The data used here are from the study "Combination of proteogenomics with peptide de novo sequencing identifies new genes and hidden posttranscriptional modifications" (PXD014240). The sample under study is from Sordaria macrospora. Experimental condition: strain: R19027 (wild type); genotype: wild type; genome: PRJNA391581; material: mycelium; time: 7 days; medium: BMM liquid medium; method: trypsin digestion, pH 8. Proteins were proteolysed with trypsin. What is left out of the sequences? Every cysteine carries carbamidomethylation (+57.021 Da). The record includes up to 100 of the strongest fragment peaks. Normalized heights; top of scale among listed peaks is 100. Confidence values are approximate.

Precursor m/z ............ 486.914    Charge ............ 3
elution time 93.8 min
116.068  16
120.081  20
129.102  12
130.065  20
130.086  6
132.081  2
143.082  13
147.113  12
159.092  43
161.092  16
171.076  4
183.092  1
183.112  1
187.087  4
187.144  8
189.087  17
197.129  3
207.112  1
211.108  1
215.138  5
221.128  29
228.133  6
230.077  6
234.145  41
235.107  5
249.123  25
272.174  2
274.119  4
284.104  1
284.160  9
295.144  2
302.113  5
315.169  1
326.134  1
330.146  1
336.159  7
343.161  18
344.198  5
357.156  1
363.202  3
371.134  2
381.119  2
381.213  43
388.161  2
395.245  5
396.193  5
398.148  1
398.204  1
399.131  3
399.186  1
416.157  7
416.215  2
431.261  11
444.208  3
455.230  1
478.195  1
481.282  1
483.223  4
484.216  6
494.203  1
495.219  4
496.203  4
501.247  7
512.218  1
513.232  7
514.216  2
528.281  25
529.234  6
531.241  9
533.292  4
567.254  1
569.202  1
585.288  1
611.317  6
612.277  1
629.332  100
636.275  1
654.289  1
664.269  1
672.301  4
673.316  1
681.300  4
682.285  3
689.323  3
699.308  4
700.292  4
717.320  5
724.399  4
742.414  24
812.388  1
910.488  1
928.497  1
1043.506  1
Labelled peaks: 120.081: imm F; 129.102: y1-H2O; 130.086: y1-NH3; 147.113: y1; 159.092: imm W; 161.092: a2; 171.076: b2-H2O; 187.144: internal TL-CO; 189.087: b2; 197.129: internal TL-H2O; 207.112: internal FS-CO; 215.138: internal TL; 221.128: internal TF-CO; 228.133: internal LN; 230.077: internal ND; 234.145: y2; 235.107: internal FS; 249.123: internal TF; 274.119: internal DW-CO; 284.160: b3-H2O; 295.144: internal FF; 302.113: internal DW; 315.169: y5++; 343.161: internal LND; 363.202: y3-H2O; 381.213: y3; 396.193: internal TFF; 398.204: b4-H2O; 399.186: b4-NH3; 416.157: internal NDW; 416.215: b4; 444.208: internal TLND; 483.223: internal TFFS; 513.232: b5-H2O; 514.216: b5-NH3; 528.281: y4; 531.241: b5; 611.317: y5-H2O; 629.332: y5; 689.323: a6; 699.308: b6-H2O; 700.292: b6-NH3; 717.320: b6; 724.399: y6-H2O; 742.414: y6; 812.388: b7-H2O; 910.488: y7-H2O; 928.497: y7
Match: STLNDWITFFSK
Conf.: very strong, 99%
Alternative assignments: nothing close
Chemical formula: C69H99N15O20
Matched intensity: 78%
Bonds covered: 9 of 11
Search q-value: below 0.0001
Measured neutral mass: 1457.720 Da
Residues whose order the peaks leave open: S1-T2, L3-N4